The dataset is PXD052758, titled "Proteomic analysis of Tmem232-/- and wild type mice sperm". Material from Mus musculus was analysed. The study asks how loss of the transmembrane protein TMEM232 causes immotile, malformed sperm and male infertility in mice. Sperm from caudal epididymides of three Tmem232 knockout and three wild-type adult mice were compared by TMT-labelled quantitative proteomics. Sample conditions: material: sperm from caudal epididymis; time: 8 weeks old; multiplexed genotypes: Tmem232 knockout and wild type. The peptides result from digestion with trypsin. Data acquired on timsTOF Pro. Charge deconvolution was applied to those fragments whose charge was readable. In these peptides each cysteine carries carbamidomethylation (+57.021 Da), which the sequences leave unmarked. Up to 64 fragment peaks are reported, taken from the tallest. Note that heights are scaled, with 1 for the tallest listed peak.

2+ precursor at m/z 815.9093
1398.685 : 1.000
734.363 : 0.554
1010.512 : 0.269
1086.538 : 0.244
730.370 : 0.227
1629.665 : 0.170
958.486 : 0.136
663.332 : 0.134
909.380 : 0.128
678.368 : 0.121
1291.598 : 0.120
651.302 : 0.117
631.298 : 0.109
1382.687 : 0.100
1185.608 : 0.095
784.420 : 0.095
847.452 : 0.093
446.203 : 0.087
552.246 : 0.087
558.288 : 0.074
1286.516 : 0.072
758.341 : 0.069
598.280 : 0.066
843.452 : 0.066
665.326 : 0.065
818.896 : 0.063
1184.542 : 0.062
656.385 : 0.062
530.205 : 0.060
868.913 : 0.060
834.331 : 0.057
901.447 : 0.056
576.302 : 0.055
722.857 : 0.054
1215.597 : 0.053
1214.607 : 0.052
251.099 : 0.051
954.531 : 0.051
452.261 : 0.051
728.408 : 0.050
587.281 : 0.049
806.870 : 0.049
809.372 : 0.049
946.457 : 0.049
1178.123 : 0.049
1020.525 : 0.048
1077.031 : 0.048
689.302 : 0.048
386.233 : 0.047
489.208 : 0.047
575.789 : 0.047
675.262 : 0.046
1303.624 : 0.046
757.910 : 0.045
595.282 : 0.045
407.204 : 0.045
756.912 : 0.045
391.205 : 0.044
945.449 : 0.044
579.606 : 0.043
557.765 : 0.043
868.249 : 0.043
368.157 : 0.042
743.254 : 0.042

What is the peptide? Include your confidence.
SVQMVQDLVTEEPR
Probability correct: 99%

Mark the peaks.
y5 at 631.298; y6 at 730.370; y7 at 843.452; y8 at 958.486; y9 at 1086.538; y10 at 1185.608; y12++ at 722.857; b4 at 446.203; b8 at 901.447